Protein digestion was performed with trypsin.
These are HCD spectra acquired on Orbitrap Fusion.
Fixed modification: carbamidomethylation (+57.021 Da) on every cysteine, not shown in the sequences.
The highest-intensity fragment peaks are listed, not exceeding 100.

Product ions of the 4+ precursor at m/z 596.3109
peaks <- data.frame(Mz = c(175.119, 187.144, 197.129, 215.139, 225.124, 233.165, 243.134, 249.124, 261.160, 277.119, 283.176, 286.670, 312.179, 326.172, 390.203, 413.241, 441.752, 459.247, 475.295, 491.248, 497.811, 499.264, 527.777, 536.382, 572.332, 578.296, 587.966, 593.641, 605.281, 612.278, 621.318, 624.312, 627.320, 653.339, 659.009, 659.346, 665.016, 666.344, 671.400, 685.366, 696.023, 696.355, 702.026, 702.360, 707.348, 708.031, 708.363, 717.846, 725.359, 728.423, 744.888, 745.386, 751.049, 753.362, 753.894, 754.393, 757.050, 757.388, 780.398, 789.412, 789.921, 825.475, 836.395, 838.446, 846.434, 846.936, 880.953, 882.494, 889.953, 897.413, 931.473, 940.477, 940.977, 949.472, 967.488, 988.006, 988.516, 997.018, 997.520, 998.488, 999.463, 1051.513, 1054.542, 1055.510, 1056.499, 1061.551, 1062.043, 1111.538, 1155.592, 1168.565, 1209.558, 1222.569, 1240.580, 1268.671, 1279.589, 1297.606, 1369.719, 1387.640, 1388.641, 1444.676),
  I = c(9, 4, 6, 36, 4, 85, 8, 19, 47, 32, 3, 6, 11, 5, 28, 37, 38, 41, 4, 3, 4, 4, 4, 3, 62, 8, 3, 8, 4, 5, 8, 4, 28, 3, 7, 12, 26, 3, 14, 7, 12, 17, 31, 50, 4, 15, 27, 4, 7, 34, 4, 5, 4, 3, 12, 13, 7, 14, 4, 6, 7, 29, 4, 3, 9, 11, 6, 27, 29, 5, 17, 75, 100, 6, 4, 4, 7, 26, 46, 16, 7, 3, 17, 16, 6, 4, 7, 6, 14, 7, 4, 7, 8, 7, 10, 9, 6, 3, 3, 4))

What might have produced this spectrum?
IFQ[Deamidated]ITSNAHTLTGDGPGVLFHR (0.99)

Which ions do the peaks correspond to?
175.119 y1+ | 187.144 internal-IT-CO | 197.129 internal-IT-H2O | 215.139 internal-IT | 233.165 a2+ | 243.134 internal-Q[Deamidated]I | 249.124 internal-FQ[Deamidated]-CO | 261.160 b2+ | 277.119 internal-FQ[Deamidated] | 286.670 y4++ | 312.179 y2+ | 390.203 b3+ | 413.241 y7++ | 441.752 y8++ | 459.247 y3+ | 491.248 internal-FQ[Deamidated]IT | 499.264 y9++ | 527.777 y10++ | 572.332 y4+ | 578.296 y11++ | 593.641 y17+++ | 627.320 y18+++ | 665.016 y19+++ | 671.400 y5+ | 685.366 y13++ | 708.031 y20+++ | 708.363 y20+++ 13C | 728.423 y6+ | 744.888 y14-H2O++ | 745.386 y14-NH3++ | 753.894 y14++ | 754.393 y14++ 13C | 757.050 y21+++ | 757.388 y21+++ 13C | 789.412 y15++ | 789.921 y15++ 13C | 825.475 y7+ | 846.434 y16++ | 846.936 y16++ 13C | 880.953 y17-H2O++ | 882.494 y8+ | 889.953 y17++ | 931.473 y18-H2O++ | 940.477 y18++ | 940.977 y18++ 13C | 988.006 y19-H2O++ | 988.516 y19-NH3++ | 997.018 y19++ | 997.520 y9+ | 1054.542 y10+ | 1061.551 y20++ | 1062.043 y20++ 13C | 1155.592 y11+ | 1268.671 y12+ | 1369.719 y13+

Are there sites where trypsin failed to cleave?
None.

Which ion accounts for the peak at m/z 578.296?
The peak at m/z 578.296 is y11++: the last 11 residues (TGDGPGVLFHR), charge 2+.